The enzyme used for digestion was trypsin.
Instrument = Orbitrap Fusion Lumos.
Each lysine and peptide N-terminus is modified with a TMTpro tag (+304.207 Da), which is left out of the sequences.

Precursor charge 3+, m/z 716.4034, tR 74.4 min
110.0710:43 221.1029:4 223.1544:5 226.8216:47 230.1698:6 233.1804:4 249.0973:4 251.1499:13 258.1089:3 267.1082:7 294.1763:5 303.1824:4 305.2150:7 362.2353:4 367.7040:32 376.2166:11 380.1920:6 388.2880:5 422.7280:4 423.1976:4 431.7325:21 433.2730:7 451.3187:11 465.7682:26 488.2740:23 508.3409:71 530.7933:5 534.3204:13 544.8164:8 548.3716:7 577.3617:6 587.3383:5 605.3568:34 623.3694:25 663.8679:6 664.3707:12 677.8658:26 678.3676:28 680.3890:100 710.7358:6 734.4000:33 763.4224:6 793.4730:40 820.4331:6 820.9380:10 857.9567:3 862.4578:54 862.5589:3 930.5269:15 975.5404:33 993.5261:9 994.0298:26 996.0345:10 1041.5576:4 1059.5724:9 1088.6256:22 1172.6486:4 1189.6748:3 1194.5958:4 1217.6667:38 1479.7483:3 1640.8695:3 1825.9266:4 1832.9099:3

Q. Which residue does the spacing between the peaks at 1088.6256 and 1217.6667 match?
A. The distance between the peaks is 129.0411, which fits the residue mass of glutamate (E), 129.0426.

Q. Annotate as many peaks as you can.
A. 451.3187 y1 +K | 508.3409 y2 +G | 623.3694 y3 +N(+0.98) | 680.3890 y4 +G | 793.4730 y5 +L | 930.5269 y6 +H | 465.7682 y6(2+) | 1059.5724 y7 +E | 1172.6486 y8 +L | 362.2353 b1 +G | 433.2730 b2 +A | 534.3204 b3 +T | 605.3568 b4 +A | 734.4000 b5 +E | 862.4578 b6 +Q | 975.5404 b7 +L | 1088.6256 b8 +L | 1217.6667 b9 +E | 677.8658 b10(2+) +H | 820.4331 b13(2+) +LGN(+0.98) | 1041.5576 y7-H2O | 577.3617 a4 | 1189.6748 a9 | 223.1544 int HL-CO | 249.0973 int EH-H2O | 251.1499 int HL | 258.1089 int EQ | 267.1082 int EH | 380.1920 int LEH | 423.1976 int HLGN(+0.98) | 110.0710 immonium H | 305.2150 whole tag | 678.3676 b10(2+) 13C | 820.9380 b13(2+) 13C

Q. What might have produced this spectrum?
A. GATAEQLLEHLGN(+0.98)GK (prob. 99%)